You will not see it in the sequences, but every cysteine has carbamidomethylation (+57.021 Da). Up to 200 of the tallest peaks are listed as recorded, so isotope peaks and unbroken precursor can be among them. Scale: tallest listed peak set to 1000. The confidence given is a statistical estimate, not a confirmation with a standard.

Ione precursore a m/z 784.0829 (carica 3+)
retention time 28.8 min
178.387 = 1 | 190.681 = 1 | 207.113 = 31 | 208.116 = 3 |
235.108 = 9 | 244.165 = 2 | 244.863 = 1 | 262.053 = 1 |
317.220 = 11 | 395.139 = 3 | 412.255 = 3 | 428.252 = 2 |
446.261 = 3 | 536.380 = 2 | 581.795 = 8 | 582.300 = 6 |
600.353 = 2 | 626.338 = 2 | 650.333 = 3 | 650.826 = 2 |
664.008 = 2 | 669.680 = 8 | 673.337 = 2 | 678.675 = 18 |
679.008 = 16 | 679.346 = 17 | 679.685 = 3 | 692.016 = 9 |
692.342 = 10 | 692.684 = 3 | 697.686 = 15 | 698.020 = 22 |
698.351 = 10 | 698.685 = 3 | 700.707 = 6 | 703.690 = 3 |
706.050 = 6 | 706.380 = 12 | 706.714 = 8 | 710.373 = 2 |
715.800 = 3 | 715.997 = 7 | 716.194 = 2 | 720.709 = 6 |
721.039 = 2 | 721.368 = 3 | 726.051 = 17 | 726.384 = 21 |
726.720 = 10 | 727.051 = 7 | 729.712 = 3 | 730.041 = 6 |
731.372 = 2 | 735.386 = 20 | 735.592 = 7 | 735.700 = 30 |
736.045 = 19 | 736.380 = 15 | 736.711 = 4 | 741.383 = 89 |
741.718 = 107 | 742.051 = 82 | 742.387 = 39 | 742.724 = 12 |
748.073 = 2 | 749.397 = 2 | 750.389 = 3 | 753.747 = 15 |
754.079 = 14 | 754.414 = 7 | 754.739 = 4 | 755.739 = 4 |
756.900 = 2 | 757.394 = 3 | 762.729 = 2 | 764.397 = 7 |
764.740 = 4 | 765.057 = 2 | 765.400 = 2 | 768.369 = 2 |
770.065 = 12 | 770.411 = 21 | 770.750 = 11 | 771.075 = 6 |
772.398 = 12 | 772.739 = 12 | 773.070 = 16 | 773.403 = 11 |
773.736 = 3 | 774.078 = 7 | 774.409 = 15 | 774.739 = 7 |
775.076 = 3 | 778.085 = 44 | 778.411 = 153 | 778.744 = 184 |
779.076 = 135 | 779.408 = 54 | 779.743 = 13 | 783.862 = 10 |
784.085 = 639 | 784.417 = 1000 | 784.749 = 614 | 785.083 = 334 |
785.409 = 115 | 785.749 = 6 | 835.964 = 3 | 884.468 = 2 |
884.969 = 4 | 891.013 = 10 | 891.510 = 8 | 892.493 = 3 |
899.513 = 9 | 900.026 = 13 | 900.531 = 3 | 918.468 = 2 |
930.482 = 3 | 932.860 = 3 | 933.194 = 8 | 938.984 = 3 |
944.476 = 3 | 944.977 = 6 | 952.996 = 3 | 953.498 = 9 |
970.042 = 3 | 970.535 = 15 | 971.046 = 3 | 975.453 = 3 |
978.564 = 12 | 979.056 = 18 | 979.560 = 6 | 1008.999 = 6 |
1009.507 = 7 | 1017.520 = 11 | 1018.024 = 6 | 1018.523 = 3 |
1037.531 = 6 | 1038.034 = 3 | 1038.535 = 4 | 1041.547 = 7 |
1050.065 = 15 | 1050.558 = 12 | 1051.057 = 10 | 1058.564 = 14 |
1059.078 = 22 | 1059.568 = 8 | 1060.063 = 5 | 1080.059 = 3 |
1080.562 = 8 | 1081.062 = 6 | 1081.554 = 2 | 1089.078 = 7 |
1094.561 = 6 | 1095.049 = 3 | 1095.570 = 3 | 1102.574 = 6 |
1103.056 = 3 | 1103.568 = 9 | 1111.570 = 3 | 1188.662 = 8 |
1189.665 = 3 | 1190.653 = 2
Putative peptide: SFCSAPSLRRHVRVNHEGIK [90%]
Mods: only the fixed ones | Elemental formula: C100H164N36O28S | Calculated mass: 2349.2237 Da | Precursor error: +1.4 ppm | Matched intensity: 74% | Bond coverage: 9 of 19 | Precursor neutral mass: 2349.227 Da | Stretches of unproven order: S1-F2, S4-A5, P6-R10, V12-N15, G18-I19
Assignments:
784.417 → precursor^3 iso1
784.085 → precursor^3
784.749 → precursor^3 iso2
785.083 → precursor^3 iso3
778.744 → precursor-NH3^3 iso1
778.411 → precursor-NH3^3
779.076 → precursor-NH3^3 iso2
779.408 → precursor-NH3^3 iso3
778.085 → precursor-H2O^3
207.113 → a2
1050.065 → y18-NH3^2
1058.564 → y18^2
706.380 → y18^3 iso1
978.564 → y17^2
1050.558 → y18-NH3^2 iso1
317.220 → y3
1017.520 → b17^2
1051.057 → y18-NH3^2 iso2
891.013 → y15-NH3^2
899.513 → y15^2
235.108 → b2
706.714 → y18^3 iso2
1188.662 → y10
891.510 → y15-NH3^2 iso1
581.795 → b10^2
1009.507 → b17-NH3^2 iso1
1102.574 → b19^2
1008.999 → b17-NH3^2
706.050 → y18^3
1037.531 → b18-NH3^2
944.977 → b16-NH3^2 iso1
582.300 → b10^2 iso1
1018.024 → b17^2 iso1
1038.535 → b18-NH3^2 iso2
884.969 → b15^2 iso1
970.042 → y17-NH3^2
1189.665 → y10 iso1
952.996 → b16^2
446.261 → y4
208.116 → a2 iso1
1018.523 → b17^2 iso2
1038.034 → b18-NH3^2 iso1
944.476 → b16-NH3^2
650.333 → b11^2
395.139 → b3
884.468 → b15^2
428.252 → y4-H2O

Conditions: This one is from Homo sapiens. Experimental condition: strain: U2OS; treatment: untreated; time: 0 h; extract: His10-SUMO-2 conjugate purification (denaturing). Proteins were proteolysed with trypsin. Fragmentation used: HCD.